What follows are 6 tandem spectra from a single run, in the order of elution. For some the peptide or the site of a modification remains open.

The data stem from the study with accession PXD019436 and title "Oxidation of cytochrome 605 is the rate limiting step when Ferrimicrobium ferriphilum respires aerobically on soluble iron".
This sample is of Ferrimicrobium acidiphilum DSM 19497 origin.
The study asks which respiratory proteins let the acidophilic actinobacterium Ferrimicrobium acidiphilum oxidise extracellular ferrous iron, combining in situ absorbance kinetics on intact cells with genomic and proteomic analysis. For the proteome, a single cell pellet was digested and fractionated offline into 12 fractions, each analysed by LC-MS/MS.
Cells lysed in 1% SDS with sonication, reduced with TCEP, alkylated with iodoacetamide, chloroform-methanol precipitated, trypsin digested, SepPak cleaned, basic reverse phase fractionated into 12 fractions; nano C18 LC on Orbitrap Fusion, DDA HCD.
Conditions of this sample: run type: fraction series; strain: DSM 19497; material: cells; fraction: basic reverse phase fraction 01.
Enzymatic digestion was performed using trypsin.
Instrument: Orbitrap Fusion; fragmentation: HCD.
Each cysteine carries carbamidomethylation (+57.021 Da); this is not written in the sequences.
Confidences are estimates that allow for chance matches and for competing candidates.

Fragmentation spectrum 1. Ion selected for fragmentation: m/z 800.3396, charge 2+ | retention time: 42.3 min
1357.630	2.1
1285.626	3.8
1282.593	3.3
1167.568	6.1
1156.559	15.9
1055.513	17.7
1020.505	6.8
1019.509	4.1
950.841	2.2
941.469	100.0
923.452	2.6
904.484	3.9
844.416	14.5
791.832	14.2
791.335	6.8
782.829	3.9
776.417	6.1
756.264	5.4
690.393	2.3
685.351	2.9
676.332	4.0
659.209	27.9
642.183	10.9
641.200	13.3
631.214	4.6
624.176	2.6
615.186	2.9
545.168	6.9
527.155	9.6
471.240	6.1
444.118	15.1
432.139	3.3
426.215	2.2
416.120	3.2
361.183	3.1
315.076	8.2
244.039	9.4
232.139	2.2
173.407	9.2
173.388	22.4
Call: no reliable match

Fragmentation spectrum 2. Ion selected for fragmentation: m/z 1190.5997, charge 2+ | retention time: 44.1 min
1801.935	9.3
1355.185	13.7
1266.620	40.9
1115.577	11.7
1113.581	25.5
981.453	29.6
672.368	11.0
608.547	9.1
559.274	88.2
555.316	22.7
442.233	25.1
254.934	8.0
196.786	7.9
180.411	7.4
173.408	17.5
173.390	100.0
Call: no peptide assigned

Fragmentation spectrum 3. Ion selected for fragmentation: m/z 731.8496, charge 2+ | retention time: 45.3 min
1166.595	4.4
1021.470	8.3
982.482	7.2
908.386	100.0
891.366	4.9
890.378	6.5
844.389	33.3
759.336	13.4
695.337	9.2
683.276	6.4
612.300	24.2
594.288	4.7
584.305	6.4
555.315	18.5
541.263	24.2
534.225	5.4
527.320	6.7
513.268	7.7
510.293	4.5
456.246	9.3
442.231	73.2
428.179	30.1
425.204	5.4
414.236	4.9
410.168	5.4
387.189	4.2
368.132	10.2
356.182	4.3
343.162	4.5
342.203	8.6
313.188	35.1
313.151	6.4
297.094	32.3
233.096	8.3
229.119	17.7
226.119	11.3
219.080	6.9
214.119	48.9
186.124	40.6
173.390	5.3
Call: none found

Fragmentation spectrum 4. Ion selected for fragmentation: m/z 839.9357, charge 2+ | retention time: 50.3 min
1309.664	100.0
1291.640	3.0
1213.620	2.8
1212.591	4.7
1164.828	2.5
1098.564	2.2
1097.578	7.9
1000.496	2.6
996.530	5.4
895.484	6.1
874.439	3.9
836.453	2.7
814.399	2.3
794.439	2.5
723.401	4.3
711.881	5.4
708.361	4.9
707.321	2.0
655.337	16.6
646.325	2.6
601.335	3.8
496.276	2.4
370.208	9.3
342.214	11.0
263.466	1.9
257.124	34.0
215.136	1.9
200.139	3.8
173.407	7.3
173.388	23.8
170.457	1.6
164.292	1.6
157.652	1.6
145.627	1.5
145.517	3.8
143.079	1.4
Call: no peptide assigned

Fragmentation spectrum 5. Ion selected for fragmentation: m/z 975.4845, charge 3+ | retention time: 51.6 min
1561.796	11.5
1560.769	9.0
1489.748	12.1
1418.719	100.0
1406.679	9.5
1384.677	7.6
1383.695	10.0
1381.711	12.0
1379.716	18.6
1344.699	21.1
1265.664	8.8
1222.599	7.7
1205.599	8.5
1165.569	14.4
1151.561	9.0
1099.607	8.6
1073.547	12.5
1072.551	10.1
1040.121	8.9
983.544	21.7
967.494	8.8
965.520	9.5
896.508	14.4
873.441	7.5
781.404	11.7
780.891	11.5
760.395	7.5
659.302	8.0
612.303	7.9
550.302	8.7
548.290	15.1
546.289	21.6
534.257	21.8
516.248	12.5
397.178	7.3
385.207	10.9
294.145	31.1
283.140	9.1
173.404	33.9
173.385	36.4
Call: unassigned

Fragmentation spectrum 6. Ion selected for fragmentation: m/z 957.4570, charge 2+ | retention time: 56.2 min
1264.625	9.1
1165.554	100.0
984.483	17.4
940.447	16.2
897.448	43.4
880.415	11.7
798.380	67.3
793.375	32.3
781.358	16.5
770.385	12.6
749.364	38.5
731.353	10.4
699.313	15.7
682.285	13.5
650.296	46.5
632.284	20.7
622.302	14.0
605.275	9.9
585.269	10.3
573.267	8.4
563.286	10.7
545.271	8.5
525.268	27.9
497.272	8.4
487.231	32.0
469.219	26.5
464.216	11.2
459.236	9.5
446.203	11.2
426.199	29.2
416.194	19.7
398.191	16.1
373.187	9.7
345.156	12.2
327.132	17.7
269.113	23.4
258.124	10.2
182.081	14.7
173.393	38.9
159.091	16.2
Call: unidentified